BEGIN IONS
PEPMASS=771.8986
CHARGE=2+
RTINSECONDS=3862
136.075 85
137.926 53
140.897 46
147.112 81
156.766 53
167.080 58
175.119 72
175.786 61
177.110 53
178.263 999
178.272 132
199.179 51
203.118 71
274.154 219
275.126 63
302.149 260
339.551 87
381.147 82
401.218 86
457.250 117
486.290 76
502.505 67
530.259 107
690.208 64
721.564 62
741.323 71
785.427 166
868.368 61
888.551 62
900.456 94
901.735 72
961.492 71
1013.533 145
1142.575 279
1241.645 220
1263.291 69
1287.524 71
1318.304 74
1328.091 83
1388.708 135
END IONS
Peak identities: y10 1142.58 | b2 302.15 | y11 1241.65 | a2 274.15 | y7 785.43 | y9 1013.53 | y12 1388.71 | y4 457.25 | b4 530.26 | y8 900.46 | b3 401.22 | y1 175.12
First choice: [+57.0215]-PFVELDTNLPANR (prob. 0.80)

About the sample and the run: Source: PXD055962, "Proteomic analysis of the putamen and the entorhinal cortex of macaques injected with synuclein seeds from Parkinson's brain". Sample conditions: organism: Papio (baboon). The enzyme used for digestion was trypsin. Acquisition: HCD on Orbitrap Fusion Lumos.